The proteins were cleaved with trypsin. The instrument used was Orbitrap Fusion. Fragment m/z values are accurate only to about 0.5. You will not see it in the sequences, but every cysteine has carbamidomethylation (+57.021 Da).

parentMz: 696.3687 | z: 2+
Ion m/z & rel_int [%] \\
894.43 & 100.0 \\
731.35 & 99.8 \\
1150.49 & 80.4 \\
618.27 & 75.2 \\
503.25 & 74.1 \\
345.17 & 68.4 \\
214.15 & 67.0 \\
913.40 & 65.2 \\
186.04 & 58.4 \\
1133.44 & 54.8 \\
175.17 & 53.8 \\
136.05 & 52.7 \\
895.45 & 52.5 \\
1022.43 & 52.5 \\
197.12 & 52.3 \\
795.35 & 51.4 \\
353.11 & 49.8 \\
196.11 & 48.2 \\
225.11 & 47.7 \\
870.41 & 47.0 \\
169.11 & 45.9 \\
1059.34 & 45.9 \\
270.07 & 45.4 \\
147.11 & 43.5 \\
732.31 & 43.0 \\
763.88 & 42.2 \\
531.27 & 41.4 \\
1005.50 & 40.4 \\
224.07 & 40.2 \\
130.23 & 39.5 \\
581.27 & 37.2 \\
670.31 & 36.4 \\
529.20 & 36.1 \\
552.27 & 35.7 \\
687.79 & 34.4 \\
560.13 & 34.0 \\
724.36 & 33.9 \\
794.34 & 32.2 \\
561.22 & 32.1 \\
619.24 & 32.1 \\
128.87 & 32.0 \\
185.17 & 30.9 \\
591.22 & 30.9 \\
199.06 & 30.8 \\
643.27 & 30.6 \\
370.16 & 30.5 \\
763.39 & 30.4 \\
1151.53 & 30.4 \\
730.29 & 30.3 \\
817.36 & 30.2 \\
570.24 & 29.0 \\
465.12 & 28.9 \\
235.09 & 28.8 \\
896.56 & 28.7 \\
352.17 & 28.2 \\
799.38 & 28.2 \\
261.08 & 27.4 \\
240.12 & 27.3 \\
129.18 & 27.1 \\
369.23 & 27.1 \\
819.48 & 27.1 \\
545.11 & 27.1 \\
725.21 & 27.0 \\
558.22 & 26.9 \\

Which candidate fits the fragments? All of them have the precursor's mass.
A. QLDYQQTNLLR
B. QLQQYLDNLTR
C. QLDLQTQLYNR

Answer: B (QLQQYLDNLTR).

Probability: 99%
Identified fragments:
175.17	y1
503.25	y4
618.27	y5
731.35	y6
894.43	y7
1022.43	y8
1150.49	y9
370.16	b3
224.07	b2-H2O
225.11	b2-NH3
352.17	b3-H2O
353.11	b3-NH3
643.27	b5-H2O
214.15	a2
136.05	immonium Y
619.24	y5 isotope
732.31	y6 isotope
895.45	y7 isotope
1151.53	y9 isotope